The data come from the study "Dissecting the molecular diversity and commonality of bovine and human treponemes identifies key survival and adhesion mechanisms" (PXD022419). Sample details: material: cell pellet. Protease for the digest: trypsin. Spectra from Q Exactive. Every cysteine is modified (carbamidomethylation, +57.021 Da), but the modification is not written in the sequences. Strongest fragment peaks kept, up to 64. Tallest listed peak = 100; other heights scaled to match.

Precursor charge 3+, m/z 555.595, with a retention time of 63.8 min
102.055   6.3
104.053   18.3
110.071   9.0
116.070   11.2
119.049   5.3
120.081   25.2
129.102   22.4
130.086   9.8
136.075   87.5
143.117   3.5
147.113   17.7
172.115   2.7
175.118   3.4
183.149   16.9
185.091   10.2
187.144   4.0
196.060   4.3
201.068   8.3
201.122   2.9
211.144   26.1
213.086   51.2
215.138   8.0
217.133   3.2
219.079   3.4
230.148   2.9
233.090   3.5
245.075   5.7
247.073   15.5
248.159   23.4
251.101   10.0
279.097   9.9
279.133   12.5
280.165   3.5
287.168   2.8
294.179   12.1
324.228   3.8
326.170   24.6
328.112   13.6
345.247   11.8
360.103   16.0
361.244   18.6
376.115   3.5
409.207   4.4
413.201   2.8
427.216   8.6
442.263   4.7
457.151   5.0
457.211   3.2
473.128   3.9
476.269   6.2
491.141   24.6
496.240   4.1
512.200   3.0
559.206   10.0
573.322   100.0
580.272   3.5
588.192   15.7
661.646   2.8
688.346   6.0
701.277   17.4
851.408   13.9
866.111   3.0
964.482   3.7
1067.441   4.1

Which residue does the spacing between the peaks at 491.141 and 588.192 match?
With a residue mass of 97.053, proline (P) matches the gap of 97.051.

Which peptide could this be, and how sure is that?
MDEDPLLYDPDLTK [firm, 99%]

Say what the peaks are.
immonium E = 102.055; immonium M = 104.053; y2-NH3++ = 116.070; y1-H2O = 129.102; y1-NH3 = 130.086; immonium Y = 136.075; y1 = 147.113; int PL-CO = 183.149; int DP-CO = 185.091; int LT-CO = 187.144; int PL = 211.144; int DP = 213.086; int LT = 215.138; a2 = 219.079; y2-H2O = 230.148; int DE = 245.075; b2 = 247.073; y2 = 248.159; int YD-CO = 251.101; int YD = 279.097; y5++ = 287.168; int PLL = 324.228; int DPL = 326.170; int DPD = 328.112; int DED = 360.103; y3 = 361.244; b3 = 376.115; int PDLT = 427.216; int DEDP = 457.151; b4-H2O = 473.128; y4 = 476.269; b4 = 491.141; y5 = 573.322; b5 = 588.192; y6 = 688.346; b6 = 701.277; y7 = 851.408

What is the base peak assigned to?
The annotation at m/z 573.322 is y5, which stands for the last 5 residues (PDLTK), charge 1+.

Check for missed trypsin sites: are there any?
No missed cleavages.

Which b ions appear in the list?
b2, b3, b4, b5 and b6.

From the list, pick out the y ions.
y1, y2, y3, y4, y5, y6 and y7.